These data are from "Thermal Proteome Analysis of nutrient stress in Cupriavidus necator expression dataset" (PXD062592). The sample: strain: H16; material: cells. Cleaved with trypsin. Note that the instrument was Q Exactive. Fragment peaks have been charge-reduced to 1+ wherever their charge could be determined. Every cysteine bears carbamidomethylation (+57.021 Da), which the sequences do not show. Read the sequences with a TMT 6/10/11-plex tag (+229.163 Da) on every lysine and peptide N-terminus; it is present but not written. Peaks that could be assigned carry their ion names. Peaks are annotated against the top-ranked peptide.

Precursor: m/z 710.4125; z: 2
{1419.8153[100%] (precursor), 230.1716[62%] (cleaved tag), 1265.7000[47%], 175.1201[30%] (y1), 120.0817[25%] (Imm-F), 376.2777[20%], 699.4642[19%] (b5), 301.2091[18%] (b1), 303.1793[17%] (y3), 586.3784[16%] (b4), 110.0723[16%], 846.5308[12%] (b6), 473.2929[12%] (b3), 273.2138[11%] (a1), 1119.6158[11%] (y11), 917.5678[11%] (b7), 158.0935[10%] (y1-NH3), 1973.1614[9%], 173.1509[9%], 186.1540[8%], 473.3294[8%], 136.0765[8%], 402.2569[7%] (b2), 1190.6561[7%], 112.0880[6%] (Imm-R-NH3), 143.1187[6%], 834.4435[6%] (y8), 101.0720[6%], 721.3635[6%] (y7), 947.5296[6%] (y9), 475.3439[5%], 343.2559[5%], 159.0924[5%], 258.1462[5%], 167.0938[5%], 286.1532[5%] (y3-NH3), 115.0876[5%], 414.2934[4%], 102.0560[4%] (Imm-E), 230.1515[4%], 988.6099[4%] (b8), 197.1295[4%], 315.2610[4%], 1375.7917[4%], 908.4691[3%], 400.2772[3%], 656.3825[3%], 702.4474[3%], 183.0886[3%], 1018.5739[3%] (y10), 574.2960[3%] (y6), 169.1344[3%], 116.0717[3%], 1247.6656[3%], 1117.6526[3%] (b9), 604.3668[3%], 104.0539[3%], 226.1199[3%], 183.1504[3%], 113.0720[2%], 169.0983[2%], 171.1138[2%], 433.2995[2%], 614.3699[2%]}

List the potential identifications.
1. ATALLFAAEGAR (confidence 99%)